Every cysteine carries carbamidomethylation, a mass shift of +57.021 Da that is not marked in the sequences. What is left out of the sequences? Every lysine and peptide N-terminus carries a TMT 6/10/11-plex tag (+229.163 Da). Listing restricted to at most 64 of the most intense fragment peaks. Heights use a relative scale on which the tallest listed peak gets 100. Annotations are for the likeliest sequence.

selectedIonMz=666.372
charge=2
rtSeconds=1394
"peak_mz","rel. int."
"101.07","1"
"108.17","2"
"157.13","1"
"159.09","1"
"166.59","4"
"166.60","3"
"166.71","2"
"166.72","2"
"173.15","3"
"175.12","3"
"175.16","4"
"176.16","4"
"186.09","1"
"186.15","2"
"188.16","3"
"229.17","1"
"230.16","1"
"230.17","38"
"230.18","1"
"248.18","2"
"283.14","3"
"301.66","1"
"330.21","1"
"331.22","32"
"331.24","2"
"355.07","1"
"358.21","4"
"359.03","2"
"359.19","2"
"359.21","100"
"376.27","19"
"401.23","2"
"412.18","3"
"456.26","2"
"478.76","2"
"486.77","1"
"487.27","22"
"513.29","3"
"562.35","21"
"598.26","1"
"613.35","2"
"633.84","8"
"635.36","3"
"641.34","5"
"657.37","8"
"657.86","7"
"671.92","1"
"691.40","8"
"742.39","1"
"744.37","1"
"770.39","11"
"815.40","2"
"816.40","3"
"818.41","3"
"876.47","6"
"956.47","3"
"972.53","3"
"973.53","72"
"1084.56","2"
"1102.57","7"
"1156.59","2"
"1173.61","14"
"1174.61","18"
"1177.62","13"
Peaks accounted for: imm Q (101.07), imm W (159.09), int GQ (186.09), cleaved tag (230.17), int PGQ (283.14), a1 (331.22), b1 (359.21), y1 (376.27), y4-18^2 (401.23), int PGQE (412.18), b2 (456.26), y6-17^2 (478.76), y6^2 (487.27), b3 (513.29), y2 (562.35), int PGQEW (598.26), a4 (613.35), b4 (641.34), parent-18^2 (657.37), parent-17^2 (657.86), y3 (691.40), a5 (742.39), b5 (770.39), y5 (876.47), b6 (956.47), y6 (973.53)
Peptide: EPGQEWK - 0.99
Molecular formula: C55[13C]8H96N12[15N]2O17; Theoretical neutral mass: 1330.7287 Da; Cleavages seen: 6 of 6; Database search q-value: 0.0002; Source protein: Dihydroorotase (pyrC, A0ABX6NHQ6); Organism: Oceanidesulfovibrio marinus; Observed mass: 1330.729 Da

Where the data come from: The sample originates from Oceanidesulfovibrio marinus. Recorded for this sample: run type: fraction series; strain: CS1; material: cells. The protease used was trypsin. Run on Q Exactive Plus, fragmented with HCD.